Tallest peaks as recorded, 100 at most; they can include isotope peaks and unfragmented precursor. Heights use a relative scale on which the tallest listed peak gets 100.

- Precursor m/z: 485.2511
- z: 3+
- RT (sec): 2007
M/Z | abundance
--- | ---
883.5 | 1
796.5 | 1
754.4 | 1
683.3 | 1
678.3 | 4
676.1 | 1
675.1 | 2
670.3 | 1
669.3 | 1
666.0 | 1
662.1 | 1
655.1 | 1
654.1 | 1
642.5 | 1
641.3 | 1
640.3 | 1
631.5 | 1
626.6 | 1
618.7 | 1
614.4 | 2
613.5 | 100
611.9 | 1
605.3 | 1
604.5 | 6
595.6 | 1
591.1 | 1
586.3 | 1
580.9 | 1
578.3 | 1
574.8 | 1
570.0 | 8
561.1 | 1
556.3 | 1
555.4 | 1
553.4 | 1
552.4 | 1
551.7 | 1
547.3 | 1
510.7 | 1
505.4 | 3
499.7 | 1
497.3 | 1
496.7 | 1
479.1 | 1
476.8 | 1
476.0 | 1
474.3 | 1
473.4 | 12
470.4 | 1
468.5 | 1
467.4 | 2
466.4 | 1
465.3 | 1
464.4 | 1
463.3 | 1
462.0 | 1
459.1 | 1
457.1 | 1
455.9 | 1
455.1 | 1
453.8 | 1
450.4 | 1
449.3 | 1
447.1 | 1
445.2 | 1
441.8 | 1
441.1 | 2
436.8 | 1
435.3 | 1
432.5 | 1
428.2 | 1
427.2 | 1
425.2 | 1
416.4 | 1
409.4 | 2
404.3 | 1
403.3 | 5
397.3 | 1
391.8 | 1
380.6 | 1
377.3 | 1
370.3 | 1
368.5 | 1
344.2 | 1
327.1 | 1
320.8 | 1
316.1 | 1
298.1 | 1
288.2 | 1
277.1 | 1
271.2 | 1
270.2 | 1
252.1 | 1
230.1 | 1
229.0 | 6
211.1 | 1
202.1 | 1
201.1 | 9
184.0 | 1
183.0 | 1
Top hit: DLSEQQLSHQLR, probability 90%
Mods: none
Theoretical neutral mass: 1452.7321 Da
Mass error: -0.4 ppm
Intensity explained: 69%
Residues whose order the peaks leave open: D1-L2, Q5-R12
Peak identities: 505.4 -> y8++, 570.0 -> y9++, 613.5 -> y10++, 409.4 -> y10+++, 229.0 -> b2, 604.5 -> y10-H2O++, 201.1 -> a2

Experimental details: The sample: run type: fraction series; organism: Methanosaeta and Candidatus Velamenicoccus archaeovorus (enrichment culture); material: cells; medium: methanogenic medium with limonene as carbon source; extract: 10 000 S pellet (10kS cells); fraction: gel slice 01. The peptides result from digestion with trypsin. Spectra were acquired by CID fragmentation; the instrument was LTQ Orbitrap Velos. Fragments were measured at unit resolution, so match them within 0.5 m/z.